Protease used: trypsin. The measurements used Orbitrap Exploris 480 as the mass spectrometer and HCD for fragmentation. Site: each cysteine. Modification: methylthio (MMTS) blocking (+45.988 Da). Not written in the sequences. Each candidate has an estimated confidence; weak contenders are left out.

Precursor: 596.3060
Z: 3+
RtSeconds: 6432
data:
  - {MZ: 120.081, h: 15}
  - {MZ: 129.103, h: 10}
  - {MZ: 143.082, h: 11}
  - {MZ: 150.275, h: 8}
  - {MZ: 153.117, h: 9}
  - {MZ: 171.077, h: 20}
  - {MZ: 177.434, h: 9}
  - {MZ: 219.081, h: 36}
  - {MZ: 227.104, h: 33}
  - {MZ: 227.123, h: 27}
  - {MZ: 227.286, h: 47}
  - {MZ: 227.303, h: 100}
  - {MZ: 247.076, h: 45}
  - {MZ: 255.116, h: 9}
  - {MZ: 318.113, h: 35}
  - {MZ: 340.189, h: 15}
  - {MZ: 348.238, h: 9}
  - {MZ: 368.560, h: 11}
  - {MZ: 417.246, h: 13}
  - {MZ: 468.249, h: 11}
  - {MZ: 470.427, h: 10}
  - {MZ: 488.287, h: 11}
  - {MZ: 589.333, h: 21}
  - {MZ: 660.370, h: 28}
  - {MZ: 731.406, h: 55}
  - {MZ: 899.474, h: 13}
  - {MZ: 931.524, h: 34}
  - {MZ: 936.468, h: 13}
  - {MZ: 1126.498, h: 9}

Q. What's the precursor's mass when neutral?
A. The calculation (m/z − 1.00728) × 3 returns 1785.896 Da.

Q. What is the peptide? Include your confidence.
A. DMAAPELQSLAATALER - very strong

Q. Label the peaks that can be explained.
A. 417.246 (y3+), 488.287 (y4+), 589.333 (y5+), 660.370 (y6+), 731.406 (y7+), 931.524 (y9+), 247.076 (b2+), 318.113 (b3+), 219.081 (a2+), 143.082 (AA internal), 227.104 (PE internal), 340.189 (PEL internal), 468.249 (PELQ internal)

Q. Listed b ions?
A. b2 and b3.

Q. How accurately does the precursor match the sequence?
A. A theoretical m/z of 596.3050 puts the error at +1.7 ppm.